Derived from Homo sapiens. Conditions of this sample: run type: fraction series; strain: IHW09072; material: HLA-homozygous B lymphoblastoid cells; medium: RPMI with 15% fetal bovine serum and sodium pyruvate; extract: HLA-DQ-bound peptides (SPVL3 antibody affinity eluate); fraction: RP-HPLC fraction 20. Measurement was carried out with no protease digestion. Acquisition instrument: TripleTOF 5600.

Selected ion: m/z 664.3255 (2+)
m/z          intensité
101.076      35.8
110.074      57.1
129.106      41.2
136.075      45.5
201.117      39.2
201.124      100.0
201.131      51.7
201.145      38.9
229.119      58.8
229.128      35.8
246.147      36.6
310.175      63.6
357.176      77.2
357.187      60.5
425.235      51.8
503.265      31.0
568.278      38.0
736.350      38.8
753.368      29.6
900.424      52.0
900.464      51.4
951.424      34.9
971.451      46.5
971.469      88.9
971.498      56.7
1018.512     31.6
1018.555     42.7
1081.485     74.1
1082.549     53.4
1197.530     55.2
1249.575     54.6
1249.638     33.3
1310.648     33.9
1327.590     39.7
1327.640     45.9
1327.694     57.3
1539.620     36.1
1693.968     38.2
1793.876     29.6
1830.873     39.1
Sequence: DLQAFQGHGAGNL (very strong, 99%)
Mods: none; Monoisotopic mass: 1326.6317 Da; Explained intensity: 32%; Bonds covered: 6 of 12; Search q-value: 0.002; Protein's organism: Homo sapiens; Precursor neutral mass: 1326.636 Da; Order not fixed by the main ion series: D1-L2, Q6-G7, H8-G11, N12-L13
Annotated peaks: 110.074 immonium H | 201.124 a2 | 229.119 b2 | 246.147 y2 | 357.176 b3 | 568.278 y6 | 736.350 y8-NH3 | 753.368 y8 | 900.424 y9 | 971.469 y10 | 1327.640 prec